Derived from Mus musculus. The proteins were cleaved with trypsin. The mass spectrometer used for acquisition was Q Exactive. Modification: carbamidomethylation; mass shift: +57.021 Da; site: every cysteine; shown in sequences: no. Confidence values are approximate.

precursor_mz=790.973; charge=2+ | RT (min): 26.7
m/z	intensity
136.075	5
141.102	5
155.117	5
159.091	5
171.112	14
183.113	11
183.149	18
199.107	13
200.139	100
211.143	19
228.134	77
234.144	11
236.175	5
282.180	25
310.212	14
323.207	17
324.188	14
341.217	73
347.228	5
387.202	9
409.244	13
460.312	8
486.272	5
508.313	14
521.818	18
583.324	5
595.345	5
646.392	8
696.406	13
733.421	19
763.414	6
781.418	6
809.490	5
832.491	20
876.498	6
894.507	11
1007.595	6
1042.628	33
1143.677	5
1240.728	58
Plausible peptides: {"NLLPTPIVSWLISK": "secure"}
Elemental formula: C76H125N17O19; Theoretical neutral mass: 1579.9338 Da; Protein match: Flavin-containing monooxygenase 1 (Fmo1, P50285); Observed mass: 1579.931 Da
Fragment matches: 159.09 is immonium W, 171.11 is int(PT-CO), 183.15 is int(LP-CO), 199.11 is int(PT), 200.14 is a2, 211.14 is int(LP), 228.13 is b2, 234.14 is y2, 310.21 is int(PIV), 323.21 is b3-H2O, 324.19 is b3-NH3, 341.22 is b3, 347.23 is y3, 387.20 is int(SWL), 409.24 is int(LPTP), 460.31 is y4, 486.27 is int(IVSW), 508.31 is int(PTPIV), 521.82 is y9²⁺, 583.32 is int(PIVSW), 595.35 is int(PTPIVS), 646.39 is y5, 696.41 is int(PIVSWL), 733.42 is y6, 832.49 is y7, 1042.63 is y9, 1143.68 is y10, 1240.73 is y11